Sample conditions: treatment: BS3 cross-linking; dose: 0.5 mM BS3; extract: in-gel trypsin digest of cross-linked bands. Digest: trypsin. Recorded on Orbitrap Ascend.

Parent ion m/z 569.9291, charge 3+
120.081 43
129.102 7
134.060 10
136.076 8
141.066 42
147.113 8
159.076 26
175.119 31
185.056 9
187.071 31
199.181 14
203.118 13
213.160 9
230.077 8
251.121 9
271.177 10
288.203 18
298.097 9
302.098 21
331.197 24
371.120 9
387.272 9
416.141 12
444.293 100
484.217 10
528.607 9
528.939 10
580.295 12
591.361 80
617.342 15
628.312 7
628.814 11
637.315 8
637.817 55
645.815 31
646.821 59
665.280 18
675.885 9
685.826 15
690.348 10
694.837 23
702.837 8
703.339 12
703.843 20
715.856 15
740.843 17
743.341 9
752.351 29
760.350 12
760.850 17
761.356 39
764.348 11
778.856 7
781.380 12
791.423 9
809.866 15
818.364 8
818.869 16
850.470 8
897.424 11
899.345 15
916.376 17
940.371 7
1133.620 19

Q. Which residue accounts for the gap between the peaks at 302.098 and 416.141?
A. The step is 114.043; asparagine (N) has residue mass 114.043 and matches it.

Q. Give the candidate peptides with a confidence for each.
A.
  ADDNPDRDW(diox)FGVIR | 90%

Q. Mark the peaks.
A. [(175.119, "y1 +R"), (288.203, "y2 +I"), (387.272, "y3 +V"), (444.293, "y4 +G"), (591.361, "y5 +F"), (646.821, "y10++"), (703.843, "y11++ +N"), (761.356, "y12++ +D"), (818.869, "y13++ +D"), (187.071, "b2 +AD"), (302.098, "b3 +D"), (416.141, "b4 +N"), (899.345, "b8"), (271.177, "y2-NH3"), (637.817, "y10-H2O++"), (694.837, "y11-H2O++"), (752.351, "y12-H2O++"), (809.866, "y13-H2O++"), (159.076, "a2"), (213.160, "VI internal"), (230.077, "DN internal"), (484.217, "PDRD internal"), (120.081, "Imm-F")]

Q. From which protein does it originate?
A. Condensin complex subunit 1 (dpy-28, Q9U2M1), residues 940 to 953.